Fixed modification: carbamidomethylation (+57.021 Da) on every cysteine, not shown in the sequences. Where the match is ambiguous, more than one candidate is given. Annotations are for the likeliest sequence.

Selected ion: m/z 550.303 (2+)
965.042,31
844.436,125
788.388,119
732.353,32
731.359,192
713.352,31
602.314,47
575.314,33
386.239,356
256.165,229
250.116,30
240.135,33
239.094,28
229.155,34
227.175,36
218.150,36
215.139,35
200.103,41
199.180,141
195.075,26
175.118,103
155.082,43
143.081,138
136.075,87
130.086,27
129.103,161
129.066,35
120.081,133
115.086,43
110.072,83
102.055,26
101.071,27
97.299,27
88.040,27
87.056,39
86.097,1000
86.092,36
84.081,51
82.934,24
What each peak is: 218.15: y2 +AK | 386.24: y4 +PA | 602.31: y6 +TD | 731.36: y7 +E | 844.44: y8 +L | 143.08: b2 +AA | 256.17: b3 +L | 129.10: y1-H2O | 130.09: y1-NH3 | 713.35: y7-H2O | 115.09: a2 | 199.18: LL-CO internal | 227.18: LL internal | 240.14: PAA internal | 84.08: imm K-NH3 | 86.10: imm L/I | 88.04: imm D | 102.06: imm E
Call: AALLETDPAAK
Est. probability: 99%
Other contenders: n/a
PTMs: none
Share of listed intensity explained: 72%
Bond coverage: 6 of 10
Protein's organism: Caulobacter vibrioides
Precursor neutral mass: 1098.591 Da

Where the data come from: The sample under study is from Caulobacter vibrioides. The sample was digested using trypsin. The spectra come from Q Exactive Plus, and fragmentation was by HCD.